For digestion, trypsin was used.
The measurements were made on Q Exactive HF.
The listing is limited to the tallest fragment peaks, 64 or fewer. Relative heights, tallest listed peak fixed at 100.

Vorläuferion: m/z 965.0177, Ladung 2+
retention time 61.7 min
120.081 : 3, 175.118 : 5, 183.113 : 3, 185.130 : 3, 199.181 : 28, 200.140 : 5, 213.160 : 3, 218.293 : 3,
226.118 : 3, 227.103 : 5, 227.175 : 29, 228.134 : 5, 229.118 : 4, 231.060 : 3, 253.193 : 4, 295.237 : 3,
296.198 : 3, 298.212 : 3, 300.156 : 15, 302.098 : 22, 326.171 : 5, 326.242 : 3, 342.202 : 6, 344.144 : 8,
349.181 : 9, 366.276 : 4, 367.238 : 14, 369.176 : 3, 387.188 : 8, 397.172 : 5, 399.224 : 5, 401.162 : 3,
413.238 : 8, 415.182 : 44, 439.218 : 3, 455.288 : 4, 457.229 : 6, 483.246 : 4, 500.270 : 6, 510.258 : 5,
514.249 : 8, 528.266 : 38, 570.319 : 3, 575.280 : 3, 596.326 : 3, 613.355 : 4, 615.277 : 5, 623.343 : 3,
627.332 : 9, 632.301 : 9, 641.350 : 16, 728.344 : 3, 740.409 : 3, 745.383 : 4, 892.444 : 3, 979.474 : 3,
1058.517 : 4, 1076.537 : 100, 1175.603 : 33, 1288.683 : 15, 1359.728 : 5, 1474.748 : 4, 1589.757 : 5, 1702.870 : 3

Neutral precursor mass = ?
1928.021 Da = 2 × (m/z − 1.00728).

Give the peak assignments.
  120.081 imm(F)
  175.118 y1
  185.130 internal-AI
  199.181 a2
  213.160 internal-IV
  227.103 internal-PE
  227.175 b2
  229.118 internal-ID
  231.060 internal-DD
  300.156 internal-DAI
  302.098 internal-DDA
  342.202 internal-LID
  344.144 internal-IDD
  349.181 y3
  399.224 internal-DAIV
  415.182 internal-IDDA
  455.288 b4
  457.229 internal-LIDD
  570.319 b5
  575.280 y5
  613.355 a6
  615.277 y6-NH3
  623.343 b6-H2O
  632.301 y6
  641.350 b6
  728.344 y7-NH3
  745.383 y7
  892.444 y8
  979.474 y9
  1058.517 y10-H2O
  1076.537 y10
  1175.603 y11
  1288.683 y12
  1359.728 y13
  1474.748 y14
  1589.757 y15
  1702.870 y16

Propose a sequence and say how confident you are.
ILIDDAIVPSFLGPESSR (99%)

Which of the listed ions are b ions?
b2, b4, b5 and b6.